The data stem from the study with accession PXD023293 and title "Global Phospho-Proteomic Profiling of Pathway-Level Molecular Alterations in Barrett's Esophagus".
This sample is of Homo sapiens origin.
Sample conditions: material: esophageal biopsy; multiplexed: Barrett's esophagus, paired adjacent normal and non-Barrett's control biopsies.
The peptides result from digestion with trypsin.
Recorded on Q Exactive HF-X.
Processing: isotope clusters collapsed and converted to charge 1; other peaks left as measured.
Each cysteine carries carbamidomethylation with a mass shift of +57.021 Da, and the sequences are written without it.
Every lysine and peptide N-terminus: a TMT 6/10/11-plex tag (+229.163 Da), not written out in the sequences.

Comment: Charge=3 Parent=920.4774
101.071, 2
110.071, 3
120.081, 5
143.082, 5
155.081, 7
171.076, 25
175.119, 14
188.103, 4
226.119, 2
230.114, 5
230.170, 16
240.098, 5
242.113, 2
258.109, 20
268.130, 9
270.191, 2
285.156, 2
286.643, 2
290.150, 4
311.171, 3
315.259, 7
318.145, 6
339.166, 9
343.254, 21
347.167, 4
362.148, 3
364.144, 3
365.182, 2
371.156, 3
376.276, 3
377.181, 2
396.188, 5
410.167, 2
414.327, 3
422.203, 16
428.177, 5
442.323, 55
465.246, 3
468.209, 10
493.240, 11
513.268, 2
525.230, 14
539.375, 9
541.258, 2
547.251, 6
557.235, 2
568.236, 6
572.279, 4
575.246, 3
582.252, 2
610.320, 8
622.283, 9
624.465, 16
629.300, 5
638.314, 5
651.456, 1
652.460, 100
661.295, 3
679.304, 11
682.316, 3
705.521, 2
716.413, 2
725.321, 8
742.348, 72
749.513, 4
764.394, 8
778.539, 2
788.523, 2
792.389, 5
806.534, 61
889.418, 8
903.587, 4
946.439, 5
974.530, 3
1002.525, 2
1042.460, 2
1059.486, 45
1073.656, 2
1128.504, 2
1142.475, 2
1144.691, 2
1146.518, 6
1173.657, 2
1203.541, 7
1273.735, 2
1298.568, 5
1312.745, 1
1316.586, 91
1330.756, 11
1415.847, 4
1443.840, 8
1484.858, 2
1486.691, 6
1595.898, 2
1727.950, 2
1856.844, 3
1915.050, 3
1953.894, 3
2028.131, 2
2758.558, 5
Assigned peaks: 101.07 immonium Q, 120.08 immonium F, 143.08 internal P[Oxidation]G-28, 155.08 internal PG, 171.08 internal P[Oxidation]G, 175.12 y1, 226.12 internal PQ, 230.17 cleaved tag, 240.10 internal GAE-18, 242.11 internal P[Oxidation]GA, 258.11 internal GAE, 268.13 internal GPP[Oxidation], 286.64 y5^2, 315.26 a1, 318.15 internal P[Oxidation]GF, 339.17 internal PP[Oxidation]GA, 343.25 b1, 347.17 y3, 365.18 internal PGPP[Oxidation], 371.16 internal P[Oxidation]GAE, 396.19 internal P[Oxidation]GPQ, 414.33 a2, 422.20 internal PGPP[Oxidation]G, 428.18 internal P[Oxidation]GAEG, 442.32 b2, 468.21 internal PP[Oxidation]GAE, 493.24 internal PGPP[Oxidation]GA, 525.23 internal PP[Oxidation]GAEG, 539.38 b3, 541.26 internal P[Oxidation]GAEGL, 568.24 internal P[Oxidation]GPQGD, 572.28 y5, 575.25 internal P[Oxidation]GSP[Oxidation]GF, 624.47 a4, 629.30 y6, 652.46 b4, 725.32 y7-17, 742.35 y7, 749.51 b5, 778.54 a6, 788.52 b6-18, 806.53 b6, 889.42 y8, 903.59 b7, 946.44 y9, 1042.46 y10-17, 1059.49 y10, 1073.66 b9, 1128.50 y11-18, 1144.69 b10, 1146.52 y11, 1203.54 y12, 1273.74 b11, 1298.57 y13-18, 1312.75 b12-18, 1316.59 y13, 1330.76 b12, 1415.85 a13, 1443.84 b13, 1486.69 y15, 1595.90 b15-18, 1856.84 y19, 1953.89 y20
Interpretation: IVPLPGPP[Oxidation]GAEGLP[Oxidation]GSP[Oxidation]GFP[Oxidation]GPQGDR
How sure: 0.75